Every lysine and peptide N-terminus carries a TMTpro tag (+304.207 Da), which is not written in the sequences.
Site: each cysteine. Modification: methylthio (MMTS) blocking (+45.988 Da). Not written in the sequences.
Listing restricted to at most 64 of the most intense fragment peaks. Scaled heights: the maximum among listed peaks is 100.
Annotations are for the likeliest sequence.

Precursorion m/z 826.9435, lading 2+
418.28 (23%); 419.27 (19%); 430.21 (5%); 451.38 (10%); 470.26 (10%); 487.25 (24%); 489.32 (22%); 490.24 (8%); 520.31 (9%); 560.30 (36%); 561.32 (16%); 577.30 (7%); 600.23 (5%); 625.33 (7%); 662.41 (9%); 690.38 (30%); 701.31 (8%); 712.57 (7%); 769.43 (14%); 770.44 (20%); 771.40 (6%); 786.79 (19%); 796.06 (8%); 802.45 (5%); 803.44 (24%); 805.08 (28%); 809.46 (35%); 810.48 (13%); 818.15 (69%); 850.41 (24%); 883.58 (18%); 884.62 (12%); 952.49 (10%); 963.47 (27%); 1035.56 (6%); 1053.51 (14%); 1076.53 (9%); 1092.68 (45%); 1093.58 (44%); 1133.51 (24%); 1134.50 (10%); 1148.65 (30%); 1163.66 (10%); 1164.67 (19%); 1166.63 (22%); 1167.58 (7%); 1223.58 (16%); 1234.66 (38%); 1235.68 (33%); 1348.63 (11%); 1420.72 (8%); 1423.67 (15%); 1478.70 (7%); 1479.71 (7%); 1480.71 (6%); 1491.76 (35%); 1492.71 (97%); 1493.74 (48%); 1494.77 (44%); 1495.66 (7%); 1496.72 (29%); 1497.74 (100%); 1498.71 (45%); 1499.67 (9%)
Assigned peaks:
430.21: y4
487.25: y5
600.23: y6
701.31: y7
850.41: y8
963.47: y9
1076.53: y10
1133.51: y11
1234.66: y12
419.27: b1
520.31: b2
577.30: b3
690.38: b4
803.44: b5
952.49: b6
1053.51: b7
1166.63: b8
1223.58: b9
1478.70: b12
470.26: y5-NH3
560.30: b3-NH3
1035.56: b7-H2O
1148.65: b8-H2O
662.41: a4
818.15: p-H2O++
561.32: b3-NH3 iso1
1134.50: y11 iso1
1167.58: b8 iso1
1235.68: y12 iso1
1479.71: b12 iso1
Sequence: NTGIICTIGPASR
Estimated confidence: 99%
Modifications: only the fixed ones
Molecular formula: C63[13C]7H122N18[15N]2O21S2
Calculated monoisotopic mass: 1651.8710 Da
Precursor mass error: +0.9 ppm
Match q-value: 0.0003
Observed mass: 1651.872 Da

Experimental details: Sample: Homo sapiens. The sample: strain: neuroblastoma cell line expressing inducible ALK-BirA*; material: cells; extract: streptavidin pull-down of biotinylated proteins. For digestion, trypsin was used. Tandem mass spectra were obtained on Orbitrap Fusion Lumos by means of CID fragmentation. Low-resolution MS/MS; allow 0.5 m/z on fragment masses.